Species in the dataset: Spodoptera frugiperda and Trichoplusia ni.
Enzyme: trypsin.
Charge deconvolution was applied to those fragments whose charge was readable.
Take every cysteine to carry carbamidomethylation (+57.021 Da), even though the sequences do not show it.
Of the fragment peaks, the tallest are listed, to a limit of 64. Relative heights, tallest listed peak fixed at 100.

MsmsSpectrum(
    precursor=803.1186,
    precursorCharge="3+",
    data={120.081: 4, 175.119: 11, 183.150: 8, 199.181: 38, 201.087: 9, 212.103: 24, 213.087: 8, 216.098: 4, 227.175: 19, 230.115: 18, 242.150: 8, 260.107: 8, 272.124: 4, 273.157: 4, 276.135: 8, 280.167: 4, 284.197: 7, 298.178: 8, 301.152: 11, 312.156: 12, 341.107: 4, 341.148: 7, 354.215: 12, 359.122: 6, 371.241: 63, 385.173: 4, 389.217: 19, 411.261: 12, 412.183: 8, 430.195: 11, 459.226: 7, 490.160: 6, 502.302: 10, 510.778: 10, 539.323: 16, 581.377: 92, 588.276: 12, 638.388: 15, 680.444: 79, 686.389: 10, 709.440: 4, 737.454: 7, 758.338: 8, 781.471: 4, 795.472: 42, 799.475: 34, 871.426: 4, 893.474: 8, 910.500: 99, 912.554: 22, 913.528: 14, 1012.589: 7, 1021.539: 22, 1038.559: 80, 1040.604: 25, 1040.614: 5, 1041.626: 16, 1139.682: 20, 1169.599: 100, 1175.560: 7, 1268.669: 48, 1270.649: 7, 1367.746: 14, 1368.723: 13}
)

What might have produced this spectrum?
IIGFAPSLLQVVMQN(deam)DVPIPVR, 99%

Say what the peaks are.
F immonium at 120.08, y1 at 175.12, a2 at 199.18, b2 at 227.18, internal LQ at 242.15, internal MQ at 260.11, internal GFA at 276.14, internal PSL-H2O at 280.17, b3 at 284.20, internal PSL at 298.18, internal DVP at 312.16, y3-NH3 at 354.22, internal QN(deam)D at 359.12, y3 at 371.24, internal IGFA at 389.22, internal PSLL at 411.26, internal MQN(deam)D at 490.16, b5 at 502.30, y9-H2O(2+) at 510.78, internal PSLLQ at 539.32, y5 at 581.38, internal PSLLQV at 638.39, y6 at 680.44, b7 at 686.39, y7 at 795.47, b8 at 799.48, y8-NH3 at 893.47, y8 at 910.50, b9 at 912.55, y9-NH3 at 1021.54, y9 at 1038.56, b10 at 1040.61, b11 at 1139.68, y10 at 1169.60, y11 at 1268.67, y12 at 1367.75

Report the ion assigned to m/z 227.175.
m/z 227.175 is identified as b2, representing the first 2 residues (II), charge 1+.

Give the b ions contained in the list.
b2, b3, b5, b7, b8, b9, b10 and b11.

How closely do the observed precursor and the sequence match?
The error is -0.2 ppm, given a calculated m/z of 803.1188.

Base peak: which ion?
The ion at m/z 1169.599 is y10, corresponding to the last 10 residues (MQNDVPIPVR), charge 1+.